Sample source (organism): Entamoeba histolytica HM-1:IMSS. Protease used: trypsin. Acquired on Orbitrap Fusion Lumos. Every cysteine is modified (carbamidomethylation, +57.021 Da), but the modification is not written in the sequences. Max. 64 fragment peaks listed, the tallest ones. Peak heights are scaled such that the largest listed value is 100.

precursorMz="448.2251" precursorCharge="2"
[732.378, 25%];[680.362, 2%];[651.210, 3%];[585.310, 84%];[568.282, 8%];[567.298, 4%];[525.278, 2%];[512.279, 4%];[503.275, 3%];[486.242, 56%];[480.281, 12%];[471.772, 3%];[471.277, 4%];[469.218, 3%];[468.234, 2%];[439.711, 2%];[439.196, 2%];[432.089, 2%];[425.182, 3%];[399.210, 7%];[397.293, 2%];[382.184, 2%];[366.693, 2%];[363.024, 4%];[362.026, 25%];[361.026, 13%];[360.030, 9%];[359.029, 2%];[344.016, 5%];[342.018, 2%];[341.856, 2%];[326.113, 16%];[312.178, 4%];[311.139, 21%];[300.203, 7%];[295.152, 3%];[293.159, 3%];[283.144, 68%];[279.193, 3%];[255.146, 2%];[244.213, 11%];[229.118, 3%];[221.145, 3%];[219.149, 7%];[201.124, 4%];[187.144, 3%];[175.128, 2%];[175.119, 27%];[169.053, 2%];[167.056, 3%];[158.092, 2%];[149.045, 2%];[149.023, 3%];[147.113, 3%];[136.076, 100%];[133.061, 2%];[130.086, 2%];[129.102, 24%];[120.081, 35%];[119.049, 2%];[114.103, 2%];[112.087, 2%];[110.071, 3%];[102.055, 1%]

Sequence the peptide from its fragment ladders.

Precursor neutral mass is 894.436 Da (m/z 448.2251, charge state 2+).

The y ions, taken from the C-terminus, build up from water plus a proton (19.018):
y1 175.119: +156.101 = R
y2 312.178: +137.059 = H
y3 399.210: +87.032 = S
y4 486.242: +87.032 = S
y5 585.310: +99.068 = V
y6 732.378: +147.068 = F
Between the last y ion and the whole peptide (MH+): 163.06 = Y

This spectrum was matched to YFVSSHR, which has a computed mass of 894.435 Da.

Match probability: 99%
Assignments:
imm H 110.071
imm R-NH3 112.087
imm F 120.081
imm Y 136.076
y(1)-NH3 158.092
y(1) 175.119
a(2) 283.144
y(5)^2+ 293.159
y(2)-NH3 295.152
b(2) 311.139
y(2) 312.178
y(6)^2+ 366.693
y(3)-NH3 382.184
y(3) 399.210
precursor-NH3^2+ 439.711
y(4)-H2O 468.234
y(4)-NH3 469.218
y(4) 486.242
y(5)-H2O 567.298
y(5)-NH3 568.282
y(5) 585.310
y(6) 732.378